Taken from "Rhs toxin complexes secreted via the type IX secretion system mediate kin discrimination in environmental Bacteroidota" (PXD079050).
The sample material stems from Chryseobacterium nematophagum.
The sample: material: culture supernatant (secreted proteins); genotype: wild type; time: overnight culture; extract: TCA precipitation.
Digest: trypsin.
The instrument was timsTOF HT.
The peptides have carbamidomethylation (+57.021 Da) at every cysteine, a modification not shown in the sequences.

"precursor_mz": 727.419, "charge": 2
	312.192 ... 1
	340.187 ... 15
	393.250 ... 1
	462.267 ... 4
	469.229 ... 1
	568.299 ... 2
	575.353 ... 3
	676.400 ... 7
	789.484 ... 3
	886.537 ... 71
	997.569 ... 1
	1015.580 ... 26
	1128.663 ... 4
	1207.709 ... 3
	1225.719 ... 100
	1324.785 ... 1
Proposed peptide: EVPIEPITITVSR
Certainty: 99%
Mods: none
Elemental formula: C65H112N16O21
Backbone bonds with an ion: 9 of 12
Protein: RHS repeat-associated core domain-containing protein (D1632_15395, A0A3M7L9P9)
Species: Chryseobacterium nematophagum
Measured neutral mass: 1452.823 Da
Stretches of unproven order: T10-R13
Interpreted peaks:
312.192,PIT internal
340.187,PIE internal
462.267,y4
568.299,b5
575.353,y5
676.400,y6
789.484,y7
886.537,y8
997.569,y9-H2O
1015.580,y9
1128.663,y10
1207.709,y11-H2O
1225.719,y11
1324.785,y12